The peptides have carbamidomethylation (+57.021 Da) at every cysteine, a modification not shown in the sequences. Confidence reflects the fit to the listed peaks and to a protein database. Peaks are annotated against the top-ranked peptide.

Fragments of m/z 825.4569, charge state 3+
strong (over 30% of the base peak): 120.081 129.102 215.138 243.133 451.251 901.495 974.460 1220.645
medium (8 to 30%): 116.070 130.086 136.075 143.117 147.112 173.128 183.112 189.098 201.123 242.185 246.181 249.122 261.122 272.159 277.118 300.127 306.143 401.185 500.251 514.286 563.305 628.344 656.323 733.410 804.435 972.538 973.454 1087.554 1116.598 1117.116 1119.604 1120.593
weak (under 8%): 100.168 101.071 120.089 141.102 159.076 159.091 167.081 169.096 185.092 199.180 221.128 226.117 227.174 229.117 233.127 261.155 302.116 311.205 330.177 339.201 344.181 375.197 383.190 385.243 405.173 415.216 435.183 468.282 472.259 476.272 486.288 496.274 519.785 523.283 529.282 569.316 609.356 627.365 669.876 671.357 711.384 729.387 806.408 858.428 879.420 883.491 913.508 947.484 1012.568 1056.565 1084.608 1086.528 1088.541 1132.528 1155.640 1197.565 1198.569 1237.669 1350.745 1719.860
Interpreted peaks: y1 147.112 | y2 246.181 | y4 476.272 | y5 563.305 | y7 733.410 | y8 804.435 | y9 901.495 | y9++ 451.251 | y10 972.538 | y11 1119.604 | y12 1220.645 | y22++ 1116.598 | b2 243.133 | b3 344.181 | b5 514.286 | b6 627.365 | b10 1056.565 | b11 1155.640 | y1-H2O 129.102 | y1-NH3 130.086 | y9-H2O 883.491 | b4-H2O 383.190 | b5-H2O 496.274 | b6-H2O 609.356 | b10-H2O++ 519.785 | b11-H2O++ 569.316 | b12-NH3 1237.669 | b13-NH3++ 669.876 | a2 215.138 | a5 486.288 | internal-AP-CO 141.102 | internal-TG 159.076 | internal-AP 169.096 | internal-VT-CO 173.128 | internal-VT-H2O 183.112 | internal-II-CO 199.180 | internal-VT 201.123 | internal-TF-CO 221.128 | internal-PAG 226.117 | internal-II 227.174 | internal-EV 229.117 | internal-IK 242.185 | internal-TF 249.122 | internal-TGI 272.159 | internal-PGM[Oxidation] 302.116 | internal-PAGL 339.201 | internal-TGII 385.243 | internal-PGM[Oxidation]V 401.185 | internal-E[Methyl]TGI 415.216 | internal-PGM[Oxidation]VV 500.251 | imm F 120.081
ID: VE[Methyl]TGIIKPGM[Oxidation]VVTFAPAGLSTEVK, probability 85%
Formula: C112H188N26O34S
Calculated monoisotopic mass: 2473.3502 Da
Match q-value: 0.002

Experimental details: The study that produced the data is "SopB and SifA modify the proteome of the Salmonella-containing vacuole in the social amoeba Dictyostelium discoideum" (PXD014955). The study's record names Dictyostelium discoideum and Salmonella enterica subsp. enterica serovar Typhimurium str. 14028S. The sample was digested using trypsin. Precursors were fragmented using HCD; instrument: Q Exactive.